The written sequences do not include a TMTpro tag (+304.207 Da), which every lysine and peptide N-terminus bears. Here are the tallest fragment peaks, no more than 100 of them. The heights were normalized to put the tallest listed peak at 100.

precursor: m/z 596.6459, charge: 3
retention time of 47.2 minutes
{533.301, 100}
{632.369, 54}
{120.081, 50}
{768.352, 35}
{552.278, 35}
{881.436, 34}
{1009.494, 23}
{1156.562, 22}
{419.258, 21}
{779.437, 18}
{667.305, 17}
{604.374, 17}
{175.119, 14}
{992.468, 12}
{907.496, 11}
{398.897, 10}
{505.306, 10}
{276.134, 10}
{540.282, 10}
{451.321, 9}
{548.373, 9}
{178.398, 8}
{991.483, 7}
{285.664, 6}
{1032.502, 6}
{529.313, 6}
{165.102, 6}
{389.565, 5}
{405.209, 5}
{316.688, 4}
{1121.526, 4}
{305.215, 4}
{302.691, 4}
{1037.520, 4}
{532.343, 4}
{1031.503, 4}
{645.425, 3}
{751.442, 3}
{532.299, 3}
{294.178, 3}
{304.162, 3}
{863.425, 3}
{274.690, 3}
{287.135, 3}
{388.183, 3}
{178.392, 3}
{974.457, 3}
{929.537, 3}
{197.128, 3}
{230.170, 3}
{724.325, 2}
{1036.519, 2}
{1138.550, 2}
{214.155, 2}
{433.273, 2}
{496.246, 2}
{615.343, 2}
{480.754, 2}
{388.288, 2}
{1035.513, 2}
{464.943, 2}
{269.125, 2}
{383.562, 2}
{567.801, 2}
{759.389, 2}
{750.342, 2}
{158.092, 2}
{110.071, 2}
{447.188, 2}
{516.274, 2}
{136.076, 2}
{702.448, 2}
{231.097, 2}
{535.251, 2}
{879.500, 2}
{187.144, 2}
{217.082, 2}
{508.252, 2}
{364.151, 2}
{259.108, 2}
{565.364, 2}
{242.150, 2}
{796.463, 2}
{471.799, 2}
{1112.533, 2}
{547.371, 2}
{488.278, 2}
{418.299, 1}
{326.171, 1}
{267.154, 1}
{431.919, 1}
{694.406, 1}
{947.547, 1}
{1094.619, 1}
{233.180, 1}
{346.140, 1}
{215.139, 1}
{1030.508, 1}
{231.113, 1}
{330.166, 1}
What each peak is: y1 at 175.119 | y2 at 304.162 | y3 at 405.209 | y4 at 552.278 | y5 at 667.305 | y6 at 768.352 | y7 at 881.436 | y8 at 1009.494 | y9 at 1156.562 | b1 at 419.258 | b2 at 533.301 | b3 at 632.369 | b4 at 779.437 | b5 at 907.496 | y1-17 at 158.092 | y2-17 at 287.135 | y3-17 at 388.183 | y4-17 at 535.251 | y6-18 at 750.342 | y7-18 at 863.425 | y8-18 at 991.483 | y8-17 at 992.468 | y8-18^2+ at 496.246 | y9-18 at 1138.550 | b2-17 at 516.274 | b3-17 at 615.343 | a2 at 505.306 | a3 at 604.374 | a4 at 751.442 | a5 at 879.500 | internal LT-28 at 187.144 | internal LT-18 at 197.128 | internal QL-28 at 214.155 | internal LT at 215.139 | internal TD at 217.082 | internal TE at 231.097 | internal QL at 242.150 | internal FQ at 276.134 | internal LTD at 330.166 | internal TDF-18 at 346.140 | internal TDF at 364.151 | immonium F at 120.081 | whole tag at 305.215
First choice: NNVFQLTDFTER (0.99)
Mass error: -0.9 ppm | Bond coverage: 11 of 11 | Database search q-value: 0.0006 | Source protein: tRNA pseudouridine synthase 4 (PUS4, P48567) | Measured neutral mass: 1786.916 Da | Order taken from the database: none

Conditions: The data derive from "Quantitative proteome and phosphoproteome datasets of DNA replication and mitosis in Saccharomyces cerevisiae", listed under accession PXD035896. Biological source: Saccharomyces cerevisiae. The study profiles proteome and phosphoproteome changes during S-phase progression and mitotic arrest in budding yeast. Triplicate cultures were synchronized in G1 with alpha factor and released into fresh medium (harvested at 30 and 40 min, early and late S-phase) or into nocodazole (harvested at 90 min, mitotic arrest). Samples were multiplexed with TMT isobaric tags. The sample: strain: W303; material: cells; genotype: wild type; medium: YEPD (yeast extract, peptone, glucose); method: TMT isobaric labelling. Digestion enzyme: trypsin. The spectra were recorded with HCD fragmentation.